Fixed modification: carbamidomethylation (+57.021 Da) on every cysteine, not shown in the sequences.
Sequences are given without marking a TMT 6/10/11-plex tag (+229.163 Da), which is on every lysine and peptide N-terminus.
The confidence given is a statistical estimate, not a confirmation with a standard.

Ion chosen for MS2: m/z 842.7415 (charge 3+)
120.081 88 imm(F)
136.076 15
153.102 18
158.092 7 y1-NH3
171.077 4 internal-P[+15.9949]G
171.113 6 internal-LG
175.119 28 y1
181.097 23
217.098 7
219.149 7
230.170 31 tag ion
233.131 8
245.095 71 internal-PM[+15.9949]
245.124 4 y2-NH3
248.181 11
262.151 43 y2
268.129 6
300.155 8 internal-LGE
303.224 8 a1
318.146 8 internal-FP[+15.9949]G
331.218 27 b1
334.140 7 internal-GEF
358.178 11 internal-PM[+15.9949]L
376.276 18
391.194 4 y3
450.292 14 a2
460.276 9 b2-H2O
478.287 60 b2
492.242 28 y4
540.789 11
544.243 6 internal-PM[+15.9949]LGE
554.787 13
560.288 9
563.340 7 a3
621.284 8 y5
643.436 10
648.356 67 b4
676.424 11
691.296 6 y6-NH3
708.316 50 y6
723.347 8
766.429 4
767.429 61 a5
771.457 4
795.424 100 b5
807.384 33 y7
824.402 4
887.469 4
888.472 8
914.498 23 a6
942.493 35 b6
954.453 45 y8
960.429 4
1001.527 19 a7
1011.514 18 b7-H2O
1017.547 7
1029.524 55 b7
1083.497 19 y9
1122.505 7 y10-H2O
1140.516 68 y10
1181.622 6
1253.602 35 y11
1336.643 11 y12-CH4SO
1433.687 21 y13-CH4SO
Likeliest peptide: TFP[+15.9949]GFFSPM[+15.9949]LGEFVSETESR
Chance of being right: 0.55
Other contenders: TFP[+15.9949]GFFSP[+15.9949]MLGEFVSETESR, probability 0.15

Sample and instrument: The sample derives from Homo sapiens. Sample details: material: lung tissue; clinical group: never-smoker lung adenocarcinoma without EGFR or ALK alteration; extract: tryptic peptides, high-pH reversed-phase fraction, global proteome; fraction: 14. The protein sample was treated with trypsin for digestion. Measured on Q Exactive (HCD).